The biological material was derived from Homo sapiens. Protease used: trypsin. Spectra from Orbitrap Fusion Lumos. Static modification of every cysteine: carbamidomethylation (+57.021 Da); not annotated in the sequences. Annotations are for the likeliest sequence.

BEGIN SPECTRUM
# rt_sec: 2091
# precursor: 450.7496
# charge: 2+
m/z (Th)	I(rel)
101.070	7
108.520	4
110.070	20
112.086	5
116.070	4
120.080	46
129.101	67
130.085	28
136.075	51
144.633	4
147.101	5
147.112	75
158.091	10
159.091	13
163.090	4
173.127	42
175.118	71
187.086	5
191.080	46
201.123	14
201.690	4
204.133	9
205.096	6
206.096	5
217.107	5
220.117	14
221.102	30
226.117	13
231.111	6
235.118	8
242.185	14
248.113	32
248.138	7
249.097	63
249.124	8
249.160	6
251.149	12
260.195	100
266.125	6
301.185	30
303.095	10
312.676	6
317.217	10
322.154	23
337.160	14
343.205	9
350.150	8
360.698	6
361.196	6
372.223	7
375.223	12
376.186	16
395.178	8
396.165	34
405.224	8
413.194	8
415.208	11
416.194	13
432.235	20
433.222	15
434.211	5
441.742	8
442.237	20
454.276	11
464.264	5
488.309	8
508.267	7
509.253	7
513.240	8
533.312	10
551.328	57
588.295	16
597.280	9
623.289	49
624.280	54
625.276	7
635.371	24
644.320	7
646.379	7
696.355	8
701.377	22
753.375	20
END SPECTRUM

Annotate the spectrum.
147.112 [y1 +K]; 260.195 [y2 +I]; 375.223 [y3 +D]; 488.309 [y4 +I]; 635.371 [y5 +F]; 266.125 [b2 +QH]; 413.194 [b3 +F]; 129.101 [y1-H2O]; 130.085 [y1-NH3]; 242.185 [y2-H2O]; 248.113 [b2-H2O]; 249.097 [b2-NH3]; 395.178 [b3-H2O]; 396.165 [b3-NH3]; 508.267 [b4-H2O]; 509.253 [b4-NH3]; 623.289 [b5-H2O]; 624.280 [b5-NH3]; 101.070 [a1]; 441.742 [precursor-H2O++]; 442.237 [precursor-NH3++]; 376.186 [int FID]; 110.070 [H immonium]; 120.080 [F immonium]

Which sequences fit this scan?
QHFIDIK, firm, 98%

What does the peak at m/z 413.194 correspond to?
The peak at m/z 413.194 is the ion b3, which here means the first 3 residues (QHF), charge 1+.

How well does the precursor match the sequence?
Calculated m/z: 450.7505; error: -2.1 ppm.

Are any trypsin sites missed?
Zero.